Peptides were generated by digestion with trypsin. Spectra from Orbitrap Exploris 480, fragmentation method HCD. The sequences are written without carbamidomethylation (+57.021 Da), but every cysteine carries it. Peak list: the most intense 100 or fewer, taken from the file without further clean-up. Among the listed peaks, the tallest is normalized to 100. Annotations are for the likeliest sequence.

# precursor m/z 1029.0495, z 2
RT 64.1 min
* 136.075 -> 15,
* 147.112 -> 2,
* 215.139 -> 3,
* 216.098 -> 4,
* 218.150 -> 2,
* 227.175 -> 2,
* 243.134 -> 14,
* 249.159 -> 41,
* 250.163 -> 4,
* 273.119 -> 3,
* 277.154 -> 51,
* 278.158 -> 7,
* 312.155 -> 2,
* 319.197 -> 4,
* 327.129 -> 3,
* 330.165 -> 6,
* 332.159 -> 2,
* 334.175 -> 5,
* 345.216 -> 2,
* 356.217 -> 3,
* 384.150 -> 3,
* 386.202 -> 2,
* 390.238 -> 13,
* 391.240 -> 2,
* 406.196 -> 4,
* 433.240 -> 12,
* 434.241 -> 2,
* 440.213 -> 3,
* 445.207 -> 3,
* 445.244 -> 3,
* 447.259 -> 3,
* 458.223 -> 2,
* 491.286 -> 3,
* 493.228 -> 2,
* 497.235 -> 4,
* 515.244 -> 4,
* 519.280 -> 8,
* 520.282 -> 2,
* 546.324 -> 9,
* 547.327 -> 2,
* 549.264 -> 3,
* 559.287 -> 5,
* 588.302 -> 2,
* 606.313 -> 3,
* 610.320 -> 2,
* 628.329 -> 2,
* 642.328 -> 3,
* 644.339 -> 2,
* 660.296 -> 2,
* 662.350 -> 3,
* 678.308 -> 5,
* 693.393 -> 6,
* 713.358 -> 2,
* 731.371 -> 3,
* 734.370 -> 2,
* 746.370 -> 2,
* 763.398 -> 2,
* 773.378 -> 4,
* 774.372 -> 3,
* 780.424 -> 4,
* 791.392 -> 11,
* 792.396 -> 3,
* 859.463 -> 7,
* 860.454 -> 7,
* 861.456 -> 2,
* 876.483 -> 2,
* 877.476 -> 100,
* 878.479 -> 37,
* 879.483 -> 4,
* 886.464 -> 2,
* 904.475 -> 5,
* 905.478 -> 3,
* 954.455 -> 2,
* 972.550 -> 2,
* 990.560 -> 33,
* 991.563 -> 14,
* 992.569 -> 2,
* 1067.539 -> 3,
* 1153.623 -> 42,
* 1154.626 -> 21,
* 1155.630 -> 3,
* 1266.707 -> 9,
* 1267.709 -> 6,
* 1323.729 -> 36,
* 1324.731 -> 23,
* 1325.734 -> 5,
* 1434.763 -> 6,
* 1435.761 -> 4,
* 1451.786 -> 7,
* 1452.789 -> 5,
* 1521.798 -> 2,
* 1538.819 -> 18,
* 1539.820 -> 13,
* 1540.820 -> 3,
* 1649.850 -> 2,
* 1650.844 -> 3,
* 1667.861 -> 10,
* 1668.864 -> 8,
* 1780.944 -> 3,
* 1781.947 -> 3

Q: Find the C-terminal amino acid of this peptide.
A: Lysine (K)

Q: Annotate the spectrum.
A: y1 147.112, y2 218.150, y3 319.197, y4 433.240, y5 546.324, y6 693.393, y7 780.424, y8 877.476, y9 990.560, y10 1153.623, y11 1266.707, y12 1323.729, y13 1451.786, y14 1538.819, y15 1667.861, y16 1780.944, b2 277.154, b3 390.238, b4 519.280, b5 606.313, b6 734.370, b7 791.392, b8 904.475, b9 1067.539, y7-NH3 763.398, y8-H2O 859.463, y8-NH3 860.454, y9-H2O 972.550, y13-NH3 1434.763, y14-NH3 1521.798, y15-H2O 1649.850, y15-NH3 1650.844, b5-H2O 588.302, b7-H2O 773.378, b7-NH3 774.372, b8-H2O 886.464, a2 249.159, a4 491.286, a8 876.483, int(IE-CO) 215.139, int(SQ) 216.098, int(II) 227.175, int(IE) 243.134, int(SQG) 273.119, int(IES-H2O) 312.155, int(IES) 330.165, int(PSF) 332.159, int(GLY) 334.175, int(IIE) 356.217, int(SQGL) 386.202, int(LPSF) 445.244, int(GLYL) 447.259, int(IESQ) 458.223, int(PSFLN) 559.287, imm Y 136.075, a2 isotope 250.163, b2 isotope 278.158, b3 isotope 391.240, y4 isotope 434.241, b4 isotope 520.282, y5 isotope 547.327, b7 isotope 792.396, y8-NH3 isotope 861.456, y8 isotope 878.479, y8 2nd isotope 879.483, b8 isotope 905.478, y9 isotope 991.563, y9 2nd isotope 992.569, y10 isotope 1154.626, y10 2nd isotope 1155.630, y11 isotope 1267.709, y12 isotope 1324.731, y12 2nd isotope 1325.734, y13-NH3 isotope 1435.761, y13 isotope 1452.789, y14 isotope 1539.820, y14 2nd isotope 1540.820, y15 isotope 1668.864, y16 isotope 1781.947

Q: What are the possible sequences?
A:
1) YIIESQGLYLPSFLNTAK (secure, 99%)

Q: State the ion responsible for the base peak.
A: The peak at m/z 877.476 is assigned to y8, which represents the last 8 residues (PSFLNTAK), charge 1+.

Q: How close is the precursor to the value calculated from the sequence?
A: Error in ppm: -1.8 (calculated m/z 1029.0513).

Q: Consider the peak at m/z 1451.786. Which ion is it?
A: m/z 1451.786 represents y13, namely the last 13 residues (QGLYLPSFLNTAK), charge 1+.

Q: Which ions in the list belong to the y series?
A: y1, y2, y3, y4, y5, y6, y7, y8, y9, y10, y11, y12, y13, y14, y15 and y16.